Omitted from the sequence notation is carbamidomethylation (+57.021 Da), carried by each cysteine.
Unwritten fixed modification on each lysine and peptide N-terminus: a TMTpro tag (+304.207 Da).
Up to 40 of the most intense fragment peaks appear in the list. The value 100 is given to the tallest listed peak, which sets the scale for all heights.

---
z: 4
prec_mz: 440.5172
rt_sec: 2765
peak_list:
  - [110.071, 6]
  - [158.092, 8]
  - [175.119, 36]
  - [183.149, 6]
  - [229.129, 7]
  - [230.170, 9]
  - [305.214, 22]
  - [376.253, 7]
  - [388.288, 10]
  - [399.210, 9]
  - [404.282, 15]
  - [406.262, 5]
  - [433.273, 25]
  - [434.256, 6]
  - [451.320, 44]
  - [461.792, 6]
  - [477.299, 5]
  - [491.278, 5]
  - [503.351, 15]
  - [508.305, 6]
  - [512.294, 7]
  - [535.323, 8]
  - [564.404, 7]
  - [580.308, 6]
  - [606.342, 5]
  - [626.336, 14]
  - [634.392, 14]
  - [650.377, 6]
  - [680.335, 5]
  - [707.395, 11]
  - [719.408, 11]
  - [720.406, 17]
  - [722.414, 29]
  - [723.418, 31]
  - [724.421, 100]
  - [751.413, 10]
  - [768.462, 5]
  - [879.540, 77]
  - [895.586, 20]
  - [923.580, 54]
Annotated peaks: 175.119: y1 +R | 399.210: y3 +SH | 512.294: y4 +L | 626.336: y5 +N | 434.256: b1 +E | 491.278: b2 +G | 923.580: b3 +K | 158.092: y1-NH3 | 406.262: a1 | 895.586: a3 | 110.071: H immonium | 305.214: intact tag
Hits:
1. EGKPINLSHR (prob. 0.99)
Modifications: only the fixed ones; Formula: C65[13C]14H133N19[15N]4O21; Precursor error: -0.0 ppm; Backbone bonds with an ion: 7 of 9; Protein: Transcription factor ETV6 (Etv6, P97360); Organism: Mus musculus; Observed mass: 1758.040 Da

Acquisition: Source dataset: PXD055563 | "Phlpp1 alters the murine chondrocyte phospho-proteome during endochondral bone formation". Biological source: Mus musculus. The sample: material: chondrocytes; extract: total protein (unenriched); fraction: 09. Digested with trypsin. Spectra were acquired on Orbitrap Fusion Lumos.